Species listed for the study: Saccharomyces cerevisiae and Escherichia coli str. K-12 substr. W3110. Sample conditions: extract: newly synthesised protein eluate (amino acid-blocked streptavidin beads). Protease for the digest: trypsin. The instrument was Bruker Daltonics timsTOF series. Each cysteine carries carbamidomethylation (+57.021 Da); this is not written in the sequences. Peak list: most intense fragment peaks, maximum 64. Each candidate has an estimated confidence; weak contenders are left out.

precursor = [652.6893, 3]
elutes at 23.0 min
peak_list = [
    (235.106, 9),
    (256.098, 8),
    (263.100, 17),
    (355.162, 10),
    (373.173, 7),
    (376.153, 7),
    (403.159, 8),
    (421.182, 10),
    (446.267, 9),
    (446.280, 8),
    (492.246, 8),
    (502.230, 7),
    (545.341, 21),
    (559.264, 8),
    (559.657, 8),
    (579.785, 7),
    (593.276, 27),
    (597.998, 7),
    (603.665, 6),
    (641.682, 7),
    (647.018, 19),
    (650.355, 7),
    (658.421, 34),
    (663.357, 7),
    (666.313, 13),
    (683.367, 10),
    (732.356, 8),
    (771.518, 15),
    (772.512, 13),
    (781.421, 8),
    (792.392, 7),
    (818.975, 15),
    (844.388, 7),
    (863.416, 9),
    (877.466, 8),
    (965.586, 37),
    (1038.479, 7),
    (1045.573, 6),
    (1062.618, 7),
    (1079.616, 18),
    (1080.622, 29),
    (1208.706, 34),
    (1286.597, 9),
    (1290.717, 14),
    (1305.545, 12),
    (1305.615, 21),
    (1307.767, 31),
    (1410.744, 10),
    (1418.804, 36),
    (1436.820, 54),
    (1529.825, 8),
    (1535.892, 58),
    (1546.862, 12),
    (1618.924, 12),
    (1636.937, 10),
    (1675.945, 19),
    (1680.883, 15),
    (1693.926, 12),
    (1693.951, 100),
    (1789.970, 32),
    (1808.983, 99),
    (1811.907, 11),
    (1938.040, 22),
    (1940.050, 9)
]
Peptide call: FDGTVEVKDGHLIVNGKK (99%)
Modifications: none
Theoretical neutral mass: 1955.0476 Da
Mass error: -0.8 ppm
Explained intensity: 65%
Bond coverage: 13 of 17
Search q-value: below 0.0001
From protein: Glyceraldehyde-3-phosphate dehydrogenase A (gapA, P0A9B4)
Taxon: Escherichia coli
Residues the ladder does not order: G10-H11, N15-K18
Explained peaks:
235.11  a2+
263.10  b2+
373.17  int(DGTV)
403.16  b4-H2O+
446.27  y4+
446.28  y8-NH3++
502.23  b5-H2O+
545.34  y5+
593.28  b11++
603.67  y17+++
647.02  p-NH3+++
658.42  y6+
771.52  y7+
818.98  y15++
965.59  y9+
1062.62  y10-H2O+
1080.62  y10+
1208.71  y11+
1307.77  y12+
1418.80  y13-H2O+
1436.82  y13+
1535.89  y14+
1618.92  y15-H2O+
1636.94  y15+
1675.95  y16-H2O+
1693.95  y16+
1808.98  y17+